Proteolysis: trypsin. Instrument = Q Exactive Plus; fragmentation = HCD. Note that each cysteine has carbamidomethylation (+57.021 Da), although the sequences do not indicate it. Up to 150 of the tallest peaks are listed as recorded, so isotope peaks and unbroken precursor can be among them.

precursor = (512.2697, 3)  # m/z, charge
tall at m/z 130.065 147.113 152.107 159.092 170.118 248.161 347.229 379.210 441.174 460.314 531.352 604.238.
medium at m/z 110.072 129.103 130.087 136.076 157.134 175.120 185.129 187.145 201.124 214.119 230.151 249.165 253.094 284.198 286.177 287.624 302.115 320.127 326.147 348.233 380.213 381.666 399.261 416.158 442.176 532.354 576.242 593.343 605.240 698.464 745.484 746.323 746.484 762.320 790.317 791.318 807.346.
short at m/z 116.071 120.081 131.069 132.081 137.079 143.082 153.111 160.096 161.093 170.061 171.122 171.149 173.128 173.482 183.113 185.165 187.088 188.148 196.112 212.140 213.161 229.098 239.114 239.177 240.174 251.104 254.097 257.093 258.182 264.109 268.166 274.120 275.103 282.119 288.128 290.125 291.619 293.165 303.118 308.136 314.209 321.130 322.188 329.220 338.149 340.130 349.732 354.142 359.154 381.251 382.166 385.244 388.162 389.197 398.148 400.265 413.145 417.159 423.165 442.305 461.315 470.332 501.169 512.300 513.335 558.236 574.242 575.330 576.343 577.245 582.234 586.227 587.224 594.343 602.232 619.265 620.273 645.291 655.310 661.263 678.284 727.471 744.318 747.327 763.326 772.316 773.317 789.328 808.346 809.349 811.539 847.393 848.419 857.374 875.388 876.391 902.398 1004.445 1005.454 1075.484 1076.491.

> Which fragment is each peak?
110.072: imm(H), 116.071: y2-NH3^2+, 129.103: y1-H2O, 130.087: y1-NH3, 136.076: imm(Y), 137.079: imm(Y) iso1, 147.113: y1, 157.134: int(AL-CO), 159.092: imm(W), 160.096: imm(W) iso1, 161.093: a2, 173.128: int(VT-CO), 183.113: int(VT-H2O), 185.129: int(AL), 185.165: int(LV-CO), 201.124: int(VT), 213.161: int(LV), 230.151: y2-H2O, 239.114: int(TH), 248.161: y2, 249.165: y2 iso1, 253.094: int(HD), 254.097: int(HD) iso1, 258.182: int(K(hib)A-CO), 284.198: int(ALV), 286.177: int(K(hib)A), 308.136: b3-H2O, 314.209: int(LVT), 326.147: b3, 329.220: y3-H2O, 347.229: y3, 348.233: y3 iso1, 354.142: int(THD), 385.244: int(ALVT), 399.261: int(K(hib)AL), 400.265: int(K(hib)AL) iso1, 416.158: int(HDY), 417.159: int(HDY) iso1, 423.165: b4-H2O, 441.174: b4, 442.176: b4 iso1, 442.305: y4-H2O, 460.314: y4, 461.315: y4 iso1, 531.352: y5, 532.354: y5 iso1, 576.242: a5, 577.245: a5 iso1, 586.227: b5-H2O, 604.238: b5, 605.240: b5 iso1, 727.471: y6-H2O, 745.484: y6, 746.484: y6 iso1, 762.320: a6, 763.326: a6 iso1, 790.317: b6, 791.318: b6 iso1, 1004.445: b7, 1005.454: b7 iso1, 1075.484: b8, 1076.491: b8 iso1

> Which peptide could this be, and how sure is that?
STHDYWK(hib)ALVTK [90%]

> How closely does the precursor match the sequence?
That is an error of +2.9 ppm, since the calculated m/z is 512.2682.